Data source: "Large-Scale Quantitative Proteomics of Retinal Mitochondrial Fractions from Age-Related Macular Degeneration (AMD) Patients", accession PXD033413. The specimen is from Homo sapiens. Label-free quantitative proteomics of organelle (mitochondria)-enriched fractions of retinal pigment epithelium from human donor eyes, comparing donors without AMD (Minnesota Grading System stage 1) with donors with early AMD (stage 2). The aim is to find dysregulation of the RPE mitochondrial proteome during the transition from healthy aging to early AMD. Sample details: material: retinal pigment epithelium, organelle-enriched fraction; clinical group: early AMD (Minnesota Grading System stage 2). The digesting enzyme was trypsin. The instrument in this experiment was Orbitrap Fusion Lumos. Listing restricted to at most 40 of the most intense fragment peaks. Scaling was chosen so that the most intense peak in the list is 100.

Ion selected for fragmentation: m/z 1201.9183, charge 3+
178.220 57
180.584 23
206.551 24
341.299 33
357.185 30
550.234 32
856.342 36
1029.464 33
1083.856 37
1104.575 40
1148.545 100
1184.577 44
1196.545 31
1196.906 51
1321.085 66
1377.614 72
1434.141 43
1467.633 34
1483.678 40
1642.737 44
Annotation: y11 1148.545, y13 1377.614, y24^2 1321.085, y15 1642.737, y26^2 1434.141, y27^2 1483.678, y18^2 1029.464, y4 550.234, b3 357.185
Call: KNNPAIVIIGNNGQIHYDHQNDGASQALASC[Carbamidomethyl]QR
Posterior probability: 0.90
Formula: C150H239N51O51S
Monoisotopic mass: 3602.7397 Da
Bond coverage: 9 of 32
Residues the ladder does not order: K1-N3, P4-I6, G10-I15, H16-D18, H19-Q20, N21-D22, G23-A29, S30-R33